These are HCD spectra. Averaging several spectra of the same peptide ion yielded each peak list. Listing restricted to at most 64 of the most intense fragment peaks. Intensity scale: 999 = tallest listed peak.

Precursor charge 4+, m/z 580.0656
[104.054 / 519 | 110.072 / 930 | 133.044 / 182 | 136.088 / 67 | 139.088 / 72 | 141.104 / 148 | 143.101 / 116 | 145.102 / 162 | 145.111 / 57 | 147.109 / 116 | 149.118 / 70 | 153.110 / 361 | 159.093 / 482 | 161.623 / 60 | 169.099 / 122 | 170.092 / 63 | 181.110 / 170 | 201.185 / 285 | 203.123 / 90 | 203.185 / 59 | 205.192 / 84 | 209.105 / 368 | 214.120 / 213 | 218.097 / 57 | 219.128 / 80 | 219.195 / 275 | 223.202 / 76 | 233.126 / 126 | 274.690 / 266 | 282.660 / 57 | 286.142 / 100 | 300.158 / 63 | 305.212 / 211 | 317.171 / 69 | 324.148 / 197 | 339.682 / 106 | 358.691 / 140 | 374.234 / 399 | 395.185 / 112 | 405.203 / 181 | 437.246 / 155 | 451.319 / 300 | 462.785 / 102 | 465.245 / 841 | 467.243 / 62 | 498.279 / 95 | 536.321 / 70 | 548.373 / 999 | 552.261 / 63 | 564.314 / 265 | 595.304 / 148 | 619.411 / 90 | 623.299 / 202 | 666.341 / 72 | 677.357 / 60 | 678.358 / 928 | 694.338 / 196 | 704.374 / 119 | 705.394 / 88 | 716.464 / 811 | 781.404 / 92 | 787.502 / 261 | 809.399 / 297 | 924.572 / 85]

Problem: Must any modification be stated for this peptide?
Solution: Yes. To report: an iTRAQ 8-plex tag on the N-terminus, carbamidomethylation on C1 and an iTRAQ 8-plex tag on K15.

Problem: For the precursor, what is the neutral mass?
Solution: Take the m/z, subtract 1.00728, multiply what remains by 4, and you get 2316.233 Da.

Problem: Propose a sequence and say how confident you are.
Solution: [iTRAQ8plex]-C[Carbamidomethyl]VNMVADLWHAPAPK[iTRAQ8plex], probability 0.99

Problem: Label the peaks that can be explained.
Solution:
548.373	y2
110.072	immonium H
678.358	b3
465.245	b1
716.464	y4
104.054	immonium M
159.093	immonium W
209.105	int(HA)
451.319	y1
809.399	b4
274.690	y2++
564.314	b2
787.502	y5
214.120	int(VN)
305.212	whole tag
324.148	int(WH)
133.044	immonium C(cam)
181.110	int(HA-CO)
437.246	a1
141.104	int(AP-CO)
169.099	int(AP)
395.185	int(WHA)
462.785	y6++
286.142	int(VAD)
781.404	a4
619.411	y3
705.394	y10++
536.321	a2
300.158	int(ADL)
552.261	int(DLWH)

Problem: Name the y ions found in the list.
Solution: y1, y2, y3, y4, y5, y6 and y10.